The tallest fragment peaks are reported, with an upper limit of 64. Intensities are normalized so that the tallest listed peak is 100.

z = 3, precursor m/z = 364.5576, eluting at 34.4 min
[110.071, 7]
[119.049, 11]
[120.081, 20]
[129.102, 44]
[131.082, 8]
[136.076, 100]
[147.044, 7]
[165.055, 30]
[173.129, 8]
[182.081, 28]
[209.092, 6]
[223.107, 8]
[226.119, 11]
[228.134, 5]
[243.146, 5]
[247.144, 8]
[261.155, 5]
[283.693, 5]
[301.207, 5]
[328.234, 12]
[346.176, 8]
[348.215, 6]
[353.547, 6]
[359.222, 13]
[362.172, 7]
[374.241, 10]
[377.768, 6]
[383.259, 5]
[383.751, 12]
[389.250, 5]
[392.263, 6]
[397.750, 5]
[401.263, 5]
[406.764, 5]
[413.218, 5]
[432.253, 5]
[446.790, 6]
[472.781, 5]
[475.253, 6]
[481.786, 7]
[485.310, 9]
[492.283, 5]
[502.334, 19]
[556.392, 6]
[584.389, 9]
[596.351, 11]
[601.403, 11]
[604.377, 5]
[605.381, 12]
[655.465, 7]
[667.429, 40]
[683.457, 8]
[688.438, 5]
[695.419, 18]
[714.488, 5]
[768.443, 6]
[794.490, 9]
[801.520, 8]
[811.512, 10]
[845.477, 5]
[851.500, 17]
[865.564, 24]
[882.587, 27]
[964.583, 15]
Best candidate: VTRKVVQVY (confidence 0.99)
Modified residues: none; Formula: C50H86N14O13; Calculated mass: 1090.6499 Da; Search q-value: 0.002; From protein: Ral GTPase-activating protein subunit alpha-2 (RALGAPA2, Q2PPJ7); Taxon: Homo sapiens; Stretches of unproven order: V1-V5
Peak labels: immonium Y at 136.076; y1 at 182.081; b7 at 811.512; b7-NH3 at 794.490; b5 at 584.389; a2 at 173.129; b6 at 683.457; a6 at 655.465; b8-H2O 2+ at 446.790; a5 at 556.392; b7-NH3 2+ at 397.750; b5-H2O 2+ at 283.693
Probably mixed in: KYSLVKNKI/3 at m/z 364.90, with y3 at 374.241; b4 at 492.283; y4 at 502.334; y5 at 601.403; y6 at 714.488; y7 at 801.520; y8 at 964.583

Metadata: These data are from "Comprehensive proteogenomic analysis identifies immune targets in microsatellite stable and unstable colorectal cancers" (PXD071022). Sampled organism(s): Homo sapiens. The peptides under study were measured in the absence of a protease digestion step. Spectra from Orbitrap Ascend.